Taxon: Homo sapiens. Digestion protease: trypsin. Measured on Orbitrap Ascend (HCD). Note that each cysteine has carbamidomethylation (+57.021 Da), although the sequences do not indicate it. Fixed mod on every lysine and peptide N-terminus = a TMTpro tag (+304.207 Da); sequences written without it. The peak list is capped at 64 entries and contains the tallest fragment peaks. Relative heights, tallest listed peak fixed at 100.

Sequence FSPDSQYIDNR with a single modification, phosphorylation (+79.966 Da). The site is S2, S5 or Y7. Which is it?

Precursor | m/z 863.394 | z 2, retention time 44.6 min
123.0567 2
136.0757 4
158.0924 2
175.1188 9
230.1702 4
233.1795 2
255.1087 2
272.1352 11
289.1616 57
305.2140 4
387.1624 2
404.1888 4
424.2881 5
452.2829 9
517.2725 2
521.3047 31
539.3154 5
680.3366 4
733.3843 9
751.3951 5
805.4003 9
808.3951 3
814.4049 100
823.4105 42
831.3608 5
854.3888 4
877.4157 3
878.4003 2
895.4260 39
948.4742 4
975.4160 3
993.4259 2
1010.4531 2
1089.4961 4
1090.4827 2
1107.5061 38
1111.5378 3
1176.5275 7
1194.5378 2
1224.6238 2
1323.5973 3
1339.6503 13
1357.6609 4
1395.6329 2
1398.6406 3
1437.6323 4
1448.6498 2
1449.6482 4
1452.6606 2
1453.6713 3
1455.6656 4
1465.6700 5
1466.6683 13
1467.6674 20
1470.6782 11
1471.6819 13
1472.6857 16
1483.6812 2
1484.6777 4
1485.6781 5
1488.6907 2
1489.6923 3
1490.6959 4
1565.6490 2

Ion(s) b4 at 831.3608, y7 at 895.4260 and y9 at 1107.5061: match for S2, no match for S5. The ions b4 at 831.3608, y7 at 895.4260 and y9 at 1107.5061 fit S2 and not Y7. The modification is on S2: FS[Phospho]PDSQYIDNR.

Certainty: 99%
Annotation: 136.0757 = imm(Y) | 158.0924 = y1-NH3 | 175.1188 = y1 | 272.1352 = y2-NH3 | 289.1616 = y2 | 305.2140 = whole tag | 387.1624 = y3-NH3 | 404.1888 = y3 | 424.2881 = a1 | 452.2829 = b1 | 517.2725 = y4 | 521.3047 = b2-H3PO4 | 680.3366 = y5 | 733.3843 = b4-H3PO4 | 808.3951 = y6 | 814.4049 = precursor-H3PO4^2 | 831.3608 = b4 | 854.3888 = precursor-H2O^2 | 877.4157 = y7-H2O | 878.4003 = y7-NH3 | 895.4260 = y7 | 948.4742 = b6-H3PO4 | 993.4259 = y8-NH3 | 1010.4531 = y8 | 1089.4961 = y9-H2O | 1090.4827 = y9-NH3 | 1107.5061 = y9 | 1111.5378 = b7-H3PO4 | 1176.5275 = y10-H3PO4 | 1224.6238 = b8-H3PO4 | 1339.6503 = b9-H3PO4 | 1437.6323 = b9